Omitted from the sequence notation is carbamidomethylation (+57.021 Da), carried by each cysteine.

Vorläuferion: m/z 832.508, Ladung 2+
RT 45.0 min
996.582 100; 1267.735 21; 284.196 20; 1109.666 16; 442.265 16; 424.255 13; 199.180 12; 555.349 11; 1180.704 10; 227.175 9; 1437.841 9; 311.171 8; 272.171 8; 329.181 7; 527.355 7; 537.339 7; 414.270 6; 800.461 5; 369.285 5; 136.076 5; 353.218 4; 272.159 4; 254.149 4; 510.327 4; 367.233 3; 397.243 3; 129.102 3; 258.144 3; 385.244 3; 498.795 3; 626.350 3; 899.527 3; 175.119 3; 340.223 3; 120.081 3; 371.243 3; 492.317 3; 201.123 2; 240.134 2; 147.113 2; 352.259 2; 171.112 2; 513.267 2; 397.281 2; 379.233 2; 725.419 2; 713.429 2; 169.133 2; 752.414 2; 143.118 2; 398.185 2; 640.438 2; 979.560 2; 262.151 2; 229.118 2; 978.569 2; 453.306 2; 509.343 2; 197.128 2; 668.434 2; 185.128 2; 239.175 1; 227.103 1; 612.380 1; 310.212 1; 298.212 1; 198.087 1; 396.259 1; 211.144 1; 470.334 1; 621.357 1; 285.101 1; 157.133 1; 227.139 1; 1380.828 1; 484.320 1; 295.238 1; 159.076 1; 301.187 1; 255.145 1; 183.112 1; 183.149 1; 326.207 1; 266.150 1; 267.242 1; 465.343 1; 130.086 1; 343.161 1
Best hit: ILGLSALPVSTQIVPR
Reliability: 99%
Modifications: none; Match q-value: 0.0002; Source protein: Adenylosuccinate lyase (purB, B5Y8W3); Residues: 203-218; Taxon: Coprothermobacter proteolyticus; Order taken from the database: S5-A6, Q12-I13
Labelled peaks:
- 175.119: y1
- 272.171: y2
- 371.243: y3
- 612.380: y5
- 713.429: y6
- 800.461: y7
- 899.527: y8
- 996.582: y9
- 498.795: y9(2+)
- 1109.666: y10
- 1267.735: y12
- 1380.828: y13
- 1437.841: y14
- 227.175: b2
- 284.196: b3
- 397.281: b4
- 555.349: b6
- 668.434: b7
- 255.145: y2-NH3
- 978.569: y9-H2O
- 979.560: y9-NH3
- 537.339: b6-H2O
- 199.180: a2
- 369.285: a4
- 527.355: a6
- 640.438: a7
- 143.118: int(LG-CO)
- 157.133: int(AL-CO)
- 159.076: int(SA)
- 169.133: int(PV-CO)
- 171.112: int(LG)
- 183.112: int(LS-H2O)
- 183.149: int(LP-CO)
- 185.128: int(AL)
- 197.128: int(PV)
- 201.123: int(LS)
- 211.144: int(LP)
- 240.134: int(GLS-H2O)
- 254.149: int(LSA-H2O)
- 258.144: int(GLS)
- 272.159: int(LSA)
- 310.212: int(LPV)
- 329.181: int(GLSA)
- 385.244: int(LSAL)
- 397.243: int(LPVS)
- 442.265: int(TQIV)
- 513.267: int(PVSTQ)
- 626.350: int(PVSTQI)

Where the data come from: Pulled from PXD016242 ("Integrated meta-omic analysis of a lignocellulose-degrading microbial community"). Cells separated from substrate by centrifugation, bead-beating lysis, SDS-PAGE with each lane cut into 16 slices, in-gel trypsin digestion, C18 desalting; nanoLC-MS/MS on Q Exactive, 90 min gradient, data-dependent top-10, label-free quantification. Sample conditions: organism: SEM1b microbial consortium (Ruminiclostridium thermocellum, Coprothermobacter proteolyticus, Methanothermobacter thermautotrophicus and others); material: cells from culture; medium: spruce cellulose medium; time: 13 h. Proteolysis was carried out with trypsin. Measured on Q Exactive (HCD).